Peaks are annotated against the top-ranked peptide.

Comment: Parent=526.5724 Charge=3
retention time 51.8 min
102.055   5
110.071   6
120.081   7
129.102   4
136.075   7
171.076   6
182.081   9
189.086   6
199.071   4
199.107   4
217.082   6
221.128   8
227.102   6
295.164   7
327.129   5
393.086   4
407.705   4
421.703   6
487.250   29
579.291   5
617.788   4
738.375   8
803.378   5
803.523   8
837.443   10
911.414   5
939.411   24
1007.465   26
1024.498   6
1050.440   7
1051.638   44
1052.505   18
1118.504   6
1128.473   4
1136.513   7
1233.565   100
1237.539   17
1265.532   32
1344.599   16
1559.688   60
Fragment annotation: [(182.081, "y(1) +Y"), (295.164, "y(2) +L"), (579.291, "y(4) +FH"), (803.378, "y(6) +SH"), (1007.465, "y(8) +GF"), (1136.513, "y(9) +E"), (1233.565, "y(10) +P"), (1118.504, "y(9)-H2O"), (1344.599, "y(11)-H2O"), (199.071, "b(2)-NH3"), (327.129, "b(3)-H2O"), (1128.473, "b(10)-H2O"), (1265.532, "b(11)-H2O"), (189.086, "int SE-CO"), (199.107, "int EP-CO"), (217.082, "int SE"), (227.102, "int EP"), (102.055, "immonium E"), (110.071, "immonium H"), (120.081, "immonium F"), (136.075, "immonium Y")]
Candidate: QSEPEGFSHFHLY
ID confidence: confident, 99%
Modified residues: none; Formula: C73H96N18O22; Calculated mass: 1576.6947 Da; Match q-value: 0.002; Observed mass: 1576.695 Da; Stretches of unproven order: Q1-E3, G6-F7, S8-H9, F10-H11

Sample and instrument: The sample material stems from Homo sapiens. Experimental condition: strain: C8166; material: T cell line cells; treatment: HIV-1 IIIB infection; extract: HLA class I-bound peptides (W6/32 immunoprecipitation). No digest: the peptides were measured without adding a protease. Data were collected on Orbitrap Fusion Lumos.